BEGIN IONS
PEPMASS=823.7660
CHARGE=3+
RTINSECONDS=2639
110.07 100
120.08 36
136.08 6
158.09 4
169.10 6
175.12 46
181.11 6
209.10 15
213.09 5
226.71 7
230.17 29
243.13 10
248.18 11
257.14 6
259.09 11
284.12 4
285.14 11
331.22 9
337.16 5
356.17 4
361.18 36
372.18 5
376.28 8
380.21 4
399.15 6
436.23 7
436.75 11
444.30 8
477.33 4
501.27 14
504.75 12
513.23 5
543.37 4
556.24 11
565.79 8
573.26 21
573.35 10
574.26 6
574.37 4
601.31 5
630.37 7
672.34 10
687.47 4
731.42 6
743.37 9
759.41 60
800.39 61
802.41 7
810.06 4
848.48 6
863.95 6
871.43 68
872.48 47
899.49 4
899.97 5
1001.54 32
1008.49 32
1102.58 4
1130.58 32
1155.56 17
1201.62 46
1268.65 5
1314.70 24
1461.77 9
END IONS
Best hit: (+229.16)-TIEGELEEALFHAGAVPDADR (0.99)
Matched intensity: 81% | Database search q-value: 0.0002 | Precursor neutral mass: 2468.276 Da | Residues whose order the peaks leave open: L6-E7, P17-D18, A19-D20
Marked peaks:
110.07,imm(H)
871.43,y(9)
800.39,y(8)
759.41,b(5)
1201.62,b(9)
175.12,y(1)
120.08,imm(F)
361.18,y(3)
1130.58,b(8)
1008.49,y(10)
1001.54,b(7)
230.17,whole tag
1314.70,b(10)
573.26,y(5)
1155.56,y(11)
209.10,HA internal
504.75,y(10) 2+
285.14,FH internal
556.24,y(5)-NH3
259.09,EE internal
672.34,y(6)
573.35,b(3)
243.13,IE internal
1461.77,b(11)
743.37,y(7)
331.22,b(1)
444.30,b(2)
630.37,b(4)
257.14,FH-CO internal
863.95,b(14) 2+
731.42,a(5)
181.11,HA-CO internal
399.15,PDAD internal
213.09,PD internal
337.16,HAGA internal
1268.65,y(12)
372.18,ELE internal
158.09,y(1)-NH3
356.17,FHA internal
284.12,PDA internal
1102.58,a(8)

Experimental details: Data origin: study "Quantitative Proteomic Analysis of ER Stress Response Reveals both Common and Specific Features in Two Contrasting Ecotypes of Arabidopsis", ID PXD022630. In terms of species, the sample is from Arabidopsis thaliana. The sample: material: whole seedlings. Digestion of the proteins employed trypsin. MS/MS on Q Exactive, fragmentation by HCD.